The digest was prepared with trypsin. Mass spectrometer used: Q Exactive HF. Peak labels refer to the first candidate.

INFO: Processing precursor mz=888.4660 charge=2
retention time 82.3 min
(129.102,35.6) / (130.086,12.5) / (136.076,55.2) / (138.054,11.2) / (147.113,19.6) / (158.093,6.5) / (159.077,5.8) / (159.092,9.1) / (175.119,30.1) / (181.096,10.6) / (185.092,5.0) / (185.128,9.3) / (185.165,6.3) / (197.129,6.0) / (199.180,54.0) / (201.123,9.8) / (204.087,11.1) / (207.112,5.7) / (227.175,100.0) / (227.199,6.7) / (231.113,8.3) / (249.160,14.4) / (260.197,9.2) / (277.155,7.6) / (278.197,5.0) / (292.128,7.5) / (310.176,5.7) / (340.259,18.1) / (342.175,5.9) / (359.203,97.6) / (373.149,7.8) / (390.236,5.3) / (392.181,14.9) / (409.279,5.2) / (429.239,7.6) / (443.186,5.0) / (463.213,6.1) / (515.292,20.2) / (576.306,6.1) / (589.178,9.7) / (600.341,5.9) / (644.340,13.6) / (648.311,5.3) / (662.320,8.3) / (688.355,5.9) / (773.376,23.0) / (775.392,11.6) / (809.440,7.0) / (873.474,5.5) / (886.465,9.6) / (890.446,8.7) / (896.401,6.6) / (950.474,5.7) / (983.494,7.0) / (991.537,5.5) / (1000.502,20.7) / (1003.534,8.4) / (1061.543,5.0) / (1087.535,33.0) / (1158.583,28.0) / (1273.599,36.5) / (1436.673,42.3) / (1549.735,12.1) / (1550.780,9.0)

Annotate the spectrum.
175.119 = y1, 359.203 = y3, 515.292 = y5, 644.340 = y6, 773.376 = y7, 886.465 = y8, 1000.502 = y9, 1087.535 = y10, 1158.583 = y11, 1273.599 = y12, 1436.673 = y13, 1549.735 = y14, 227.175 = b2, 340.259 = b3, 890.446 = b8, 1003.534 = b9, 158.093 = y1-17, 342.175 = y3-17, 600.341 = b5-18, 199.180 = a2, 159.077 = internal AS, 185.092 = internal PS, 197.129 = internal VP, 249.160 = internal IY-28, 277.155 = internal IY, 390.236 = internal LIY, 392.181 = internal IYD, 136.076 = imm. Y

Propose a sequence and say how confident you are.
  LLIYDASNLET[Formyl]GVPSR, probability 90%

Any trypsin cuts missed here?
None were missed.